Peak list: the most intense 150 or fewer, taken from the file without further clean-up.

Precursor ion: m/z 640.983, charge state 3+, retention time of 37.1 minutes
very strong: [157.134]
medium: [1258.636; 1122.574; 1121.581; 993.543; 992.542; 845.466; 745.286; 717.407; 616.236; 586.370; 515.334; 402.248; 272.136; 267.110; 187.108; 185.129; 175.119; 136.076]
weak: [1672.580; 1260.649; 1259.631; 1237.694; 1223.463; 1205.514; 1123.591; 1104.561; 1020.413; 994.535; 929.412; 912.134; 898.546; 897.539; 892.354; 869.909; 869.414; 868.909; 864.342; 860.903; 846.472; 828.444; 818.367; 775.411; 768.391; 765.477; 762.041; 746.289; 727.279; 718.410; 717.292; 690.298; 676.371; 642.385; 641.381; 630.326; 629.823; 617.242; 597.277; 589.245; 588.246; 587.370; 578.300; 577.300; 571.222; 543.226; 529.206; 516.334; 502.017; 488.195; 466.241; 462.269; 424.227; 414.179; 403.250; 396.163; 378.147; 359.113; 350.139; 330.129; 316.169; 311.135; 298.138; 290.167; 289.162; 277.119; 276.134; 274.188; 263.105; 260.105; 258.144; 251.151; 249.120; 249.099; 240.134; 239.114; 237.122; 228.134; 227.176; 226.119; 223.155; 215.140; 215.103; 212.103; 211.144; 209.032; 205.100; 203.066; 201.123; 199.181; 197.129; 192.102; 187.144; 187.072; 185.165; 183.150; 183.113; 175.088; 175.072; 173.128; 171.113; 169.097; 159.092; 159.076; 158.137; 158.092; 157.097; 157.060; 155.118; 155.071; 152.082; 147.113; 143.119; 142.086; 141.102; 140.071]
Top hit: AISDFEHEFQMALINR (99%)
Formula: C85H129N23O26S
Cleavages seen: 11 of 15
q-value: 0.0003
Protein: Phosphopantetheine adenylyltransferase (coaD, A0A0K2GC93)
Protein positions: 91-106
Organism: Nitrospira moscoviensis
Stretches of unproven order: A1-I2, S3-E6
Fragment annotation: {"157.134": "a2", "992.542": "y8", "586.370": "y5", "175.119": "y1", "185.129": "b2", "1121.581": "y9", "515.334": "y4", "717.407": "y6", "267.110": "int EH", "402.248": "y3", "845.466": "y7", "993.543": "y8 M+1", "1122.574": "y9 M+1", "272.136": "y2-17", "1258.636": "y10", "249.099": "int EH-18", "289.162": "y2", "718.410": "y6 M+1", "158.137": "a2 M+1", "587.370": "y5 M+1", "199.181": "int LI-28", "516.334": "y4 M+1", "227.176": "int LI", "846.472": "y7 M+1", "173.128": "int IS-28", "203.066": "int SD", "239.114": "int EH-28", "1259.631": "y10 M+1", "414.179": "int FEH", "201.123": "int IS", "868.909": "y14(2+)", "277.119": "int FE", "403.250": "y3 M+1", "158.092": "y1-17", "828.444": "y7-17", "350.139": "int SDF", "529.206": "int DFEH", "1104.561": "y9-17", "929.412": "b8", "869.414": "y14(2+) M+1", "629.823": "y10(2+)", "276.134": "int FQ", "869.909": "y14(2+) M+2", "175.072": "int SD-28", "316.169": "int MAL", "263.105": "int DF", "228.134": "int IN", "183.113": "int IS-18", "260.105": "int QM", "290.167": "y2 M+1"}

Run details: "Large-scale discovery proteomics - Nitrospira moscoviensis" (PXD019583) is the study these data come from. Taxonomy: Nitrospira moscoviensis. Sample details: strain: M-1; genome: NZ_CP011801.1; material: cells; medium: NOB mineral salts medium with nitrite; setting: membrane bioreactor, steady state; extract: membrane protein fraction (DDM solubilised). The digesting enzyme was trypsin. The mass spectrometer used for acquisition was Q Exactive.